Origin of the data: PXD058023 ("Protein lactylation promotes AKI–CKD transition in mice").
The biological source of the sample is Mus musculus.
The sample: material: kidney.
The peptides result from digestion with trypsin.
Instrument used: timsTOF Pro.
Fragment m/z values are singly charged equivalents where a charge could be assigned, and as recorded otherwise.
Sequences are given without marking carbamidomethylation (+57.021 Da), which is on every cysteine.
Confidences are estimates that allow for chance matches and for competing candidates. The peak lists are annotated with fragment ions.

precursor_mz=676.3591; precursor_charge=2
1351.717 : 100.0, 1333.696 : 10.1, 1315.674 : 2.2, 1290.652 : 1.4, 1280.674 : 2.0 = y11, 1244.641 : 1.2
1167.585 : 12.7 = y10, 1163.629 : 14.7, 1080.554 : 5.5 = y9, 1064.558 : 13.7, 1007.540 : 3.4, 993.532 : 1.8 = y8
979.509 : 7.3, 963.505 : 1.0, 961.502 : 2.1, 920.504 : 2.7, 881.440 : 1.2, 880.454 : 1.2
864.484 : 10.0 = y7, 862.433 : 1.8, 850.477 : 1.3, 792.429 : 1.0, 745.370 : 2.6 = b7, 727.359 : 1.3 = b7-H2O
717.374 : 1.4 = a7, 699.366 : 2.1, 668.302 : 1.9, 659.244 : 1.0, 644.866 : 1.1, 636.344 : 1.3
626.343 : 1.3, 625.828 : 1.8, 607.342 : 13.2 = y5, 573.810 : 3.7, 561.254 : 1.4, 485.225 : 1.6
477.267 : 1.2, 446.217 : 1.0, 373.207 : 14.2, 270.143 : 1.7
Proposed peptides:
1. ALSSEGK(lac)PYVTK 90%
Modified residues: lactylation on K7
Molecular formula: C60H98N14O21
Calculated monoisotopic mass: 1350.7031 Da
Mass error: +0.4 ppm
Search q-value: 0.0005
Source protein: Spectrin alpha chain, non-erythrocytic 1 (Sptan1, P16546)
Organism: Mus musculus
Order not shown by the fragments: G6-K7, P8-K12